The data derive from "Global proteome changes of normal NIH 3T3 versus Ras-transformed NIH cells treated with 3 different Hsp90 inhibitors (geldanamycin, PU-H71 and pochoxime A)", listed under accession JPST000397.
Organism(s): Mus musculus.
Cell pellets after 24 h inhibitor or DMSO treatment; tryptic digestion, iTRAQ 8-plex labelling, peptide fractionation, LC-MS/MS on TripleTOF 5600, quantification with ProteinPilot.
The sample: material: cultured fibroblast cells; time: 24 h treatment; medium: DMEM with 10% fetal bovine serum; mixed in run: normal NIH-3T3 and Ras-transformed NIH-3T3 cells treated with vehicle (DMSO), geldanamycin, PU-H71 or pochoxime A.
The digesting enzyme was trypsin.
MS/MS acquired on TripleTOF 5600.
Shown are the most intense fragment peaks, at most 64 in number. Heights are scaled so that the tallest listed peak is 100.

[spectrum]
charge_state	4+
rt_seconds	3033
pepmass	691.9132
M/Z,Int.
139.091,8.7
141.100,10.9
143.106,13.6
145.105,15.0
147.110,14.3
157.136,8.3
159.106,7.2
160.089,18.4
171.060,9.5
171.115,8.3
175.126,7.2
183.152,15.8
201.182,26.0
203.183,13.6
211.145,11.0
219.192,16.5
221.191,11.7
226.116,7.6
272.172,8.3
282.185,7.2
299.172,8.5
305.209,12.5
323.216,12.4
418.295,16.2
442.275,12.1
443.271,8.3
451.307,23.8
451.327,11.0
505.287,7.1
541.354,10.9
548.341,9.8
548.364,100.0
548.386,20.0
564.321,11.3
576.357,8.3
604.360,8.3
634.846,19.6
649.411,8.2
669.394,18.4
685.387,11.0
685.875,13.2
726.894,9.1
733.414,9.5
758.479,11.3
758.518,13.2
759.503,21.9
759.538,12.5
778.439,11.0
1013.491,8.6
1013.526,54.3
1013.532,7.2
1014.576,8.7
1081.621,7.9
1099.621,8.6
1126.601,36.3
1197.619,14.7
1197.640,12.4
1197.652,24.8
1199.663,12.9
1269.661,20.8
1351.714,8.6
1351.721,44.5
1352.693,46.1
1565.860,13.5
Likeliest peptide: [iTRAQ8plex]-HVQQTDLAATLAIGLGLPIPK[iTRAQ8plex] [90%]
Elemental formula: C112[13C]14H214N32[15N]2O34
Theoretical neutral mass: 2763.6472 Da
Mass error: -8.5 ppm
Intensity explained: 35%
Cleavages seen: 9 of 20
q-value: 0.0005
Source protein: Phosphatidylinositol glycan anchor biosynthesis, class G (Pigg, D3Z3Y1)
Measured neutral mass: 2763.624 Da
Order not shown by the fragments: V2-Q3, Q4-D6, T10-L17, P18-I19
Peak annotations: 442.275 b1+, 451.327 y1+, 541.354 y8-NH3++, 548.364 y2+, 634.846 b9++, 669.394 b3+, 733.414 b11-NH3++, 758.518 y4+, 1013.532 b6+, 1126.601 b7+, 1197.652 b8+, 1351.721 b10-H2O+, 1352.693 b10-NH3+